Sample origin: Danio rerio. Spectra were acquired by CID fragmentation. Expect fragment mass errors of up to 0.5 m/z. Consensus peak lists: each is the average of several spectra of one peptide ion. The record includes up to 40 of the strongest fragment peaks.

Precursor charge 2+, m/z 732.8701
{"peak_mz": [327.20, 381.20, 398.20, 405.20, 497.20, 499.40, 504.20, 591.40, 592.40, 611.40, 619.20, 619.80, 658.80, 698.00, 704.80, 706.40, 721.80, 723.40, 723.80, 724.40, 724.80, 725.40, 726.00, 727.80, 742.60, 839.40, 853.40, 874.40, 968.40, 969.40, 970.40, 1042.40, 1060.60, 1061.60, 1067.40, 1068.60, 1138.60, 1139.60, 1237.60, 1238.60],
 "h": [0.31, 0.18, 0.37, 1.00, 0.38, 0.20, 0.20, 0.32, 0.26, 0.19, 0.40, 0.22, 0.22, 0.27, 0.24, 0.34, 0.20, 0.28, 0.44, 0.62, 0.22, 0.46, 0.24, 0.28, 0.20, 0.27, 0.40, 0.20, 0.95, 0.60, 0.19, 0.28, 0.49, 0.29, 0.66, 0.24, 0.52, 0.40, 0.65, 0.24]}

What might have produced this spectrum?
#1 NIVAVDFDSVTER - high

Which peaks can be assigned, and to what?
b3 at 327.20 | b4-17 at 381.20 | b4 at 398.20 | y3 at 405.20 | b5 at 497.20 | y4 at 504.20 | y5 at 591.40 | y11^2+ at 619.20 | y6 at 706.40 | precursor-18^2+ at 723.80 | y7 at 853.40 | b8 at 874.40 | y8 at 968.40 | y8 M+1 at 969.40 | b10-18 at 1042.40 | b10 at 1060.60 | b10 M+1 at 1061.60 | y9 at 1067.40 | y9 M+1 at 1068.60 | y10 at 1138.60 | y10 M+1 at 1139.60 | y11 at 1237.60 | y11 M+1 at 1238.60

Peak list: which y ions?
y3, y4, y5, y6, y7, y8, y9, y10 and y11.